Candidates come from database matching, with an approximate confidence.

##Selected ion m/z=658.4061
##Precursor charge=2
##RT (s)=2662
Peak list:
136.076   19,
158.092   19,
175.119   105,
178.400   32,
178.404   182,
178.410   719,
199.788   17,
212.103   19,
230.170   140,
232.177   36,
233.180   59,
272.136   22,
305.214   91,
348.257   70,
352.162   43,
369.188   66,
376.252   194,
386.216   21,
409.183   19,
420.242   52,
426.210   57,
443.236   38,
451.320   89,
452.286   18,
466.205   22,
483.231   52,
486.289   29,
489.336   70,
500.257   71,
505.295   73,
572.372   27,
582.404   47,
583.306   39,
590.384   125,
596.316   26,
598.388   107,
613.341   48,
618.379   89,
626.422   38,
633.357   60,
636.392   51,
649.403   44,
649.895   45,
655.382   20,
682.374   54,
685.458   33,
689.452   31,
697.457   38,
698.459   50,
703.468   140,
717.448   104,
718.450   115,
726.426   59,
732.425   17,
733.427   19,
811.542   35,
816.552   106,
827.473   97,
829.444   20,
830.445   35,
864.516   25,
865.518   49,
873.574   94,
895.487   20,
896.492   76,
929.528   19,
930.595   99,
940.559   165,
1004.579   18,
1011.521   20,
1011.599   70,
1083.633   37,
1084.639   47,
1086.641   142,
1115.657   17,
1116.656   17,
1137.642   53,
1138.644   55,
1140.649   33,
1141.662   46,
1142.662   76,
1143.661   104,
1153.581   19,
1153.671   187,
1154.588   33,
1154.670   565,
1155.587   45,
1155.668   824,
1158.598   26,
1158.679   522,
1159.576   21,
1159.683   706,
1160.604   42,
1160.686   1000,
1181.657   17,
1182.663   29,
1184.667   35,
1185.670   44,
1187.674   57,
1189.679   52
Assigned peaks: y1 +R 175.119, y3 +PN 386.216, y4 +G 443.236, y5 +G 500.257, y6 +L 613.341, y7 +L 726.426, y8 +T 827.473, y9 +L 940.559, b1 +[+304.2071]-A 376.252, b2 +L 489.336, b3 +T 590.384, b4 +L 703.468, b5 +L 816.552, b6 +G 873.574, b7 +G 930.595, y1-NH3 158.092, y2-NH3 272.136, y3-NH3 369.188, y4-NH3 426.210, y5-NH3 483.231, y6-NH3 596.316, b3-H2O 572.372, b4-H2O 685.458, a1 348.257, precursor-H2O 2+ 649.403, precursor-NH3 2+ 649.895, cleaved tag 305.214
Matches:
#1 [+304.2071]-ALTLLGGPNR (99%)
Modifications: a TMTpro tag on the N-terminus; Monoisotopic mass: 1314.7944 Da; Share of listed intensity explained: 21%; Bond coverage: 8 of 9; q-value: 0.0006; From protein: Enhancer of mRNA-decapping protein 3 (EDC3, Q96F86); Precursor neutral mass: 1314.798 Da

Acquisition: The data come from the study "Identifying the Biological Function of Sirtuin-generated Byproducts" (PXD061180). Sampled organism(s): Homo sapiens. Recorded for this sample: strain: HCT116; material: cell lysate; extract: soluble fraction after 48-58 °C heat gradient; multiplexed treatments: water control, O-acetyl-ADP-ribose, ADP-ribose, nicotinamide, NAD, AMP (1 mM each). Proteolytic enzyme: trypsin. Fragmentation was carried out by HCD, with Orbitrap Fusion Lumos as the instrument.